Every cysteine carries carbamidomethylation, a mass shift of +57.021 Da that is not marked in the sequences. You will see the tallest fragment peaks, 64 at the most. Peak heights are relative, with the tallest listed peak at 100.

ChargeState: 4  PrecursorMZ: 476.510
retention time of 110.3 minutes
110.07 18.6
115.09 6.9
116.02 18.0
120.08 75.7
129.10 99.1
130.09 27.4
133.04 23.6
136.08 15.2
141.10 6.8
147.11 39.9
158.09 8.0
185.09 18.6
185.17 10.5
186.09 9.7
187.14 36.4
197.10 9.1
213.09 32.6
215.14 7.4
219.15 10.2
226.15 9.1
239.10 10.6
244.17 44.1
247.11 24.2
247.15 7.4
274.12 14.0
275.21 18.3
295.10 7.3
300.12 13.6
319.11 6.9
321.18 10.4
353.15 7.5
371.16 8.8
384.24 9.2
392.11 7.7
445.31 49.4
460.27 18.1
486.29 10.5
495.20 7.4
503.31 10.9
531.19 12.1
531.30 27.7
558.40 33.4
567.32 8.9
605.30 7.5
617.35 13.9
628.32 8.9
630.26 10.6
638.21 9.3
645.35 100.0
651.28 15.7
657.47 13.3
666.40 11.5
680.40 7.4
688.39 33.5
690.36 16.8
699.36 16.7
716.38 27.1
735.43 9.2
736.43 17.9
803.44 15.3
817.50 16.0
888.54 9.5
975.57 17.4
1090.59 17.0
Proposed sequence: GRVFANAPDSACVIGLKK
Match confidence: high, 99%
Elemental formula: C83H139N25O24S; Measured neutral mass: 1902.011 Da; Residues the ladder does not order: G1-F4, G15-L16
Matched peaks:
F immonium 120.08
y1-H2O 129.10
y1-NH3 130.09
C(cam) immonium 133.04
y1 147.11
int AN-CO 158.09
int PD-CO 185.09
int AN 186.09
b2-NH3 197.10
int PD 213.09
int VF-CO 219.15
int VF 247.15
y2 275.21
int PDS 300.12
int SAC 319.11
int APDS 371.16
y4 445.31
b4 460.27
int PDSAC 531.19
b5 531.30
y5 558.40
a6 617.35
b6-NH3 628.32
int PDSACV 630.26
b6 645.35
y6 657.47
a7 688.39
b7-NH3 699.36
b7 716.38
y7 817.50
y8 888.54
y9 975.57
y10 1090.59

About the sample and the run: Derived from Homo sapiens. Sample details: strain: HEK293T; material: cells; method: Q Exactive, data-dependent MS/MS. Peptides were produced with trypsin as the protease. The technique used to fragment the peptides was HCD.